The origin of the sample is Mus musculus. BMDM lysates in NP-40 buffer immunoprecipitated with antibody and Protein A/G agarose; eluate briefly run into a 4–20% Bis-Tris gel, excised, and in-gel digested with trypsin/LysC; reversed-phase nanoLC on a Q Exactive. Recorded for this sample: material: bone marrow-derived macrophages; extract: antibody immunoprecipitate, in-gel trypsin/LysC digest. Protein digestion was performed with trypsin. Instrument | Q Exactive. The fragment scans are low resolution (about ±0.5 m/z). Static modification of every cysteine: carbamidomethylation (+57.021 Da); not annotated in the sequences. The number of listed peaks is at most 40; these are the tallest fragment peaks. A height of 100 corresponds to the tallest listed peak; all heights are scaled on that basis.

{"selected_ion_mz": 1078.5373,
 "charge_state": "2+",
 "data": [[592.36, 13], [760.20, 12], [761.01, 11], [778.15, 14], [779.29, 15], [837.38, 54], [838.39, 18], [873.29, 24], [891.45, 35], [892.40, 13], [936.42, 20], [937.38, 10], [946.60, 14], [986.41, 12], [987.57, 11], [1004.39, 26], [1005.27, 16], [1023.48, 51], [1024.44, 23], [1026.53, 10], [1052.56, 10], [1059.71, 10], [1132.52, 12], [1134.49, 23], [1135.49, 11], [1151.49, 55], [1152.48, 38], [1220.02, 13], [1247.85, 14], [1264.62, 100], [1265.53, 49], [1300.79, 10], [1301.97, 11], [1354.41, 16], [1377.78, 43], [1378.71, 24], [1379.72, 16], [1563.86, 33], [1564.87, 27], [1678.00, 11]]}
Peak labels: b5 = 592.36, b7-H2O = 760.20, b7 = 778.15, y7 = 837.38, y7 13C = 838.39, b8-H2O = 873.29, b8 = 891.45, b8 13C = 892.40, y8 = 936.42, y8 13C = 937.38, b9-H2O = 986.41, b9 = 1004.39, b9 13C = 1005.27, y9 = 1023.48, y9 13C = 1024.44, b10 = 1132.52, y10-NH3 = 1134.49, y10-NH3 13C = 1135.49, y10 = 1151.49, y10 13C = 1152.48, y11 = 1264.62, y11 13C = 1265.53, y12 = 1377.78, y12 13C = 1378.71, y14 = 1563.86, y14 13C = 1564.87
ID: SFDELGEIIQSVYEDLVAK selected as M+1
Confidence: tentative, 40%
Could also be: SFDELGEIIQ(deam)SVYEDLVAK (doubtful, 20%); none of these (tentative, 40%)
A deamidated peptide is hard to tell from a heavier isotope of the unmodified one.